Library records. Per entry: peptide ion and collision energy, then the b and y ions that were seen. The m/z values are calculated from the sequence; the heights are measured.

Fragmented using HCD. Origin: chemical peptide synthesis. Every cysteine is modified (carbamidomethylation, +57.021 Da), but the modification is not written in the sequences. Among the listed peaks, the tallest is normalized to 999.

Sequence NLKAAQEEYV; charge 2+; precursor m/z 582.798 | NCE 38
118.0863 450 y1+
228.1343 300 b2+
281.1496 999 y2+
313.6847 50 b6++
356.2292 150 b3+
427.2664 400 b4+
498.3035 350 b5+
626.3621 300 b6+
755.4046 400 b7+
884.4472 350 b8+
937.4625 50 y8+

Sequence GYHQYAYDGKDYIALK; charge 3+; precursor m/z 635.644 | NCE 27
147.1128 445 y1+
221.0921 54 b2+
260.1969 202 y2+
331.2340 135 y3+
358.1510 391 b3+
360.6586 27 b6++
425.7553 54 y7++
444.3181 40 y4+
454.2660 999 y8++
486.2096 229 b4+
499.7038 27 b8++
511.7795 162 y9++
592.2620 27 b10++
593.3112 121 y10++
607.3813 148 y5+
628.8297 135 y11++
649.2729 175 b5+
649.7755 135 b11++
710.3614 310 y12++
720.3100 324 b6+
722.4083 391 y6+
731.3071 108 b12++
774.3907 391 y13++
787.8492 94 b13++
823.3677 202 b14++
842.9201 270 y14++
850.5033 40 y7+
879.9097 94 b15++
883.3734 135 b7+
907.5247 108 y8+
998.4003 270 b8+
1022.5517 135 y9+
1055.4218 54 b9+
1185.6150 54 y10+
1256.6521 13 y11+

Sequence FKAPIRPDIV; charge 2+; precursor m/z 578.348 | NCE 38
118.0863 30 y1+
231.1703 20 y2+
276.1707 260 b2+
347.2078 220 b3+
405.2476 50 y7++
443.2500 50 y4+
463.2664 20 b8++
504.8137 20 y9++
599.3511 30 y5+
712.4352 40 y6+
713.4457 20 b6+
809.4880 899 y7+
810.4985 220 b7+
880.5251 999 y8+
925.5254 30 b8+
1008.6201 30 y9+

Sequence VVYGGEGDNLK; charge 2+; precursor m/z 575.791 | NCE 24
147.1128 10 y1+
199.1441 380 b2+
362.2074 50 b3+
374.2398 10 y3+
419.2289 20 b4+
476.7222 400 y9++
526.2563 40 y10++
546.2882 60 y5+
675.3308 30 y6+
732.3522 120 y7+
789.3737 340 y8+
952.4371 999 y9+
1051.5055 40 y10+

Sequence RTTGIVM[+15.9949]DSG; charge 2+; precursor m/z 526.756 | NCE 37
163.0713 200 y2+
258.1561 20 b2+
278.0983 50 y3+
314.6925 70 b6++
359.2037 30 b3+
388.2102 30 b7++
416.2252 190 b4+
425.1337 60 y4+
529.3093 939 b5+
628.3777 999 b6+
775.4131 150 b7+
890.4400 90 b8+